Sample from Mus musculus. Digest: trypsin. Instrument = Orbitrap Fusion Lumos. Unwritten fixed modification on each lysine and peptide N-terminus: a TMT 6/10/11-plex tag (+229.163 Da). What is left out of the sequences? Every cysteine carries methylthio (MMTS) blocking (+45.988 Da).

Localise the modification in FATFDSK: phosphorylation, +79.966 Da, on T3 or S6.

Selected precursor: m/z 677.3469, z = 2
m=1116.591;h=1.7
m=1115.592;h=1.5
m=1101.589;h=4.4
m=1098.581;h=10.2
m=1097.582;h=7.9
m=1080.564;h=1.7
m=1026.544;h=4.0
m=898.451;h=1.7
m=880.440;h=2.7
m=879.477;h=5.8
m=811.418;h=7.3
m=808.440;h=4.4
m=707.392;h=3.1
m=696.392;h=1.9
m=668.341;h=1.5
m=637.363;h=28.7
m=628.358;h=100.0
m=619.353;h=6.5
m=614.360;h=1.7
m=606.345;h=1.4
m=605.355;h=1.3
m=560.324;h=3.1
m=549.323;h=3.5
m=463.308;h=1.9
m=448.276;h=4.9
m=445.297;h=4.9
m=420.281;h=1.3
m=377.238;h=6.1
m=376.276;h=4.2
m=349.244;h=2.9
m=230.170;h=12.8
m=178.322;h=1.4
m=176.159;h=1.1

The modified residue is S6: FATFDS(ph)K. Ion evidence (b3 at 549.323, b4 at 696.392 and b5 at 811.418) fits S6, not T3.

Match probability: 99%
Fragment assignments: 230.17 whole tag; 349.24 a1; 376.28 y1; 377.24 b1; 420.28 a2; 445.30 y2-H3PO4; 448.28 b2; 549.32 b3; 560.32 y3-H3PO4; 628.36 parent-H3PO4++; 668.34 parent-H2O++; 696.39 b4; 707.39 y4-H3PO4; 808.44 y5-H3PO4; 811.42 b5; 879.48 y6-H3PO4; 880.44 b6-H3PO4